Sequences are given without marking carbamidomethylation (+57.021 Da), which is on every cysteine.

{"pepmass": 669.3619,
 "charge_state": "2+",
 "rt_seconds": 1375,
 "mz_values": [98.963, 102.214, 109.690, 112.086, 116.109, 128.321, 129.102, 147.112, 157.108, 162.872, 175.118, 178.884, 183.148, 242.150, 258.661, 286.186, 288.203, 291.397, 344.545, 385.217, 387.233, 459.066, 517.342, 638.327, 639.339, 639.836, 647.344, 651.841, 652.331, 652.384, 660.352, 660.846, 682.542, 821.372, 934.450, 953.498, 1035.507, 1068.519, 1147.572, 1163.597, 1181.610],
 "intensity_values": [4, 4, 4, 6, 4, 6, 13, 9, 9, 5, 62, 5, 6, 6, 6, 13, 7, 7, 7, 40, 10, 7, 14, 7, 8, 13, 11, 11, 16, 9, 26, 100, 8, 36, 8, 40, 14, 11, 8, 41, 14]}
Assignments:
- imm R-NH3, 112.086
- y1-H2O, 157.108
- y1, 175.118
- y2-NH3, 286.186
- b3, 385.217
- y3-NH3, 387.233
- y4, 517.342
- precursor-H2O^2, 660.352
- precursor-NH3^2, 660.846
- b7, 821.372
- b8, 934.450
- y8, 953.498
- b9, 1035.507
- y9, 1068.519
- b10, 1163.597
- y10, 1181.610
Likeliest peptide: RIDSYGEITKR (prob. 0.99)
Chemical formula: C57H96N18O19
Precursor mass error: -0.5 ppm
Intensity explained: 70%
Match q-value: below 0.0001
Residues the ladder does not order: S4-E7

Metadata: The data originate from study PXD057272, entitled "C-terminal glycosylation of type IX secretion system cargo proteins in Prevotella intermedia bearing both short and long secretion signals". Material from Prevotella intermedia ATCC 25611 = DSM 20706 was analysed. The sample: strain: ATCC 25611; medium: brain-heart infusion and tryptic soy broth with hemin, vitamin K and cysteine; time: 24 h growth. The proteins underwent trypsin digestion. Data acquired on Orbitrap Fusion Lumos.